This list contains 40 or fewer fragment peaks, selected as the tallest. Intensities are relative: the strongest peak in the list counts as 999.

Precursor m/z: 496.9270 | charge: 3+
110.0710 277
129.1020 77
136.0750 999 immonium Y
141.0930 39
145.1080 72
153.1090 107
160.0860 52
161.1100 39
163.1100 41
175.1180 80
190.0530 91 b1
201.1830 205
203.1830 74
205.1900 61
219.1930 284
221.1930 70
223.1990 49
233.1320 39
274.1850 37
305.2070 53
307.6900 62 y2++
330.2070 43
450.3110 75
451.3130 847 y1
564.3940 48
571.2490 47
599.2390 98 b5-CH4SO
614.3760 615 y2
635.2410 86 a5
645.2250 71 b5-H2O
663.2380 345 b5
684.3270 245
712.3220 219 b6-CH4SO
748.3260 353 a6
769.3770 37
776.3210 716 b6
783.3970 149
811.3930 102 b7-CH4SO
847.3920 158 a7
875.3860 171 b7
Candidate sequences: {"(ac)-M(ox)DRDSLVYK(itraq8)": 0.98}
Elemental formula: C57[13C]7H105N16[15N]O21S
Mass error: -0.3 ppm
Matched intensity: 68%
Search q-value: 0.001
Source protein: 14-3-3 domain-containing protein (PTTT1_LOCUS22223, A0A8J9X2B9)
Position in protein: 1-9
Measured neutral mass: 1487.759 Da
Order not shown by the fragments: D2-S5

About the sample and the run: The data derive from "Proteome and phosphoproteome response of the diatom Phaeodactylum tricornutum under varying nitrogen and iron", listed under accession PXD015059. organism=Phaeodactylum tricornutum. Experimental condition: material: cells. Enzyme used for proteolysis: trypsin. Acquisition was done on LTQ Orbitrap Velos.